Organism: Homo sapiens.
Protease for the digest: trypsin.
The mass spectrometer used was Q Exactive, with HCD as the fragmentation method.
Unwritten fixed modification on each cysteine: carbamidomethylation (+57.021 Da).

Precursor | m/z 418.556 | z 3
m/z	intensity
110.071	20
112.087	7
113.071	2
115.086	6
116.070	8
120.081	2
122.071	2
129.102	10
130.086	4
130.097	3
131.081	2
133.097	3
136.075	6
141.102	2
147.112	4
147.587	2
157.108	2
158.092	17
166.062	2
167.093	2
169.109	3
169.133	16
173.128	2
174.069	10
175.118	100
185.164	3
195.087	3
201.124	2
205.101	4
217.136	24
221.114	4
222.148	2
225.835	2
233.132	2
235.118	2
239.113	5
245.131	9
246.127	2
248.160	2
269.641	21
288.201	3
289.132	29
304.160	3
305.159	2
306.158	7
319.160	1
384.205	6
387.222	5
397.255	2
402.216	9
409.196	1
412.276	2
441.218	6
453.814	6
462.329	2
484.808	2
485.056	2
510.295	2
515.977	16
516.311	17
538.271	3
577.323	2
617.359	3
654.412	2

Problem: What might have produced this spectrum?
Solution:
#1 HRN(deam)EVTVELR - 90%

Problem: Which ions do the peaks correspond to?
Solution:
- imm. H, 110.071
- imm. R-NH3, 112.087
- b2^2, 147.587
- y1-H2O, 157.108
- y1-NH3, 158.092
- y1, 175.118
- b3^2, 205.101
- y2, 288.201
- b5^2, 319.160
- b3, 409.196
- y4, 516.311
- y5, 617.359

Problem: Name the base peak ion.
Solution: What appears at m/z 175.118 is y1, namely the last residue (R), charge 1+.

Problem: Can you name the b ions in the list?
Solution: b2, b3 and b5.

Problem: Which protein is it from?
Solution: Importin subunit alpha-4 (KPNA3, O00505), residues 28 to 37.

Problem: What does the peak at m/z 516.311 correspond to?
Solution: m/z 516.311 is y4: the last 4 residues (VELR), charge 1+.